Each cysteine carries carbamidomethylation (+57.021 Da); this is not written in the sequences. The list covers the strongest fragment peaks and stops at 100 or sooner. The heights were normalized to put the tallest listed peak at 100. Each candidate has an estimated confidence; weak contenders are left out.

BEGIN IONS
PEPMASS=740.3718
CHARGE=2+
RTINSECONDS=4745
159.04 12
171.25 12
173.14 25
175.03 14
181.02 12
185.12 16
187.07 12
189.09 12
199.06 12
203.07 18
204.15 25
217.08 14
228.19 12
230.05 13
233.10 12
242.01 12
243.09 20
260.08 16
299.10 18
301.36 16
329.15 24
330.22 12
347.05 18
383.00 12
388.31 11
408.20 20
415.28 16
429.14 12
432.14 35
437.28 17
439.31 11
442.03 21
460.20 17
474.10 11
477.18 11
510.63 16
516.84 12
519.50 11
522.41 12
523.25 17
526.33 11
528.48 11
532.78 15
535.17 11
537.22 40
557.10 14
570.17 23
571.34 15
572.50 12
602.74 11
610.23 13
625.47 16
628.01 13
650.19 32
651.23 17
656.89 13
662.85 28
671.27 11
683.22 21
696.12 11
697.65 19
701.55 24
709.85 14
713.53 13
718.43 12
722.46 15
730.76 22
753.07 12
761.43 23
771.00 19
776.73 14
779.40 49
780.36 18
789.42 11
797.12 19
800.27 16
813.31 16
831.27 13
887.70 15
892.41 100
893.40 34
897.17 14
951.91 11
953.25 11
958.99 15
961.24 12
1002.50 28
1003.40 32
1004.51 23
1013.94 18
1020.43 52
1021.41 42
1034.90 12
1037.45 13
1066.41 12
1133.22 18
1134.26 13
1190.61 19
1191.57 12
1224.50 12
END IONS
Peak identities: y2 +GK at 204.15 | y4 +GF at 408.20 | y5 +E at 537.22 | y6 +I at 650.19 | y7 +E at 779.40 | y8 +I at 892.41 | y9 +Q at 1020.43 | y11 +GL at 1190.61 | b2 +SD at 203.07 | b4 +SG at 347.05 | b5 +L at 460.20 | y2-NH3 at 187.07 | y9-H2O at 1002.50 | b2-H2O at 185.12 | b4-H2O at 329.15 | b6-H2O at 570.17 | b8-NH3 at 813.31 | a2 at 175.03 | a5 at 432.14 | y6 isotope at 651.23 | y7 isotope at 780.36 | y8 isotope at 893.40 | y9 isotope at 1021.41 | y11 isotope at 1191.57
Match: SDSGLQIEIEGFGK - 99%
Calculated monoisotopic mass: 1478.7253 Da
Cleavages seen: 10 of 13
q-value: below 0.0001
Protein: Homoserine kinase (thrB, D6GPY7)
Organism: Filifactor alocis
Neutral mass: 1478.729 Da

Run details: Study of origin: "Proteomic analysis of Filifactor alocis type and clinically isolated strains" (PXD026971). Origin (species): Filifactor alocis. Protein digestion was performed with trypsin. Mass spectrometer: Orbitrap Fusion. Fragmentation method: HCD. Fragment m/z values are accurate only to about 0.5.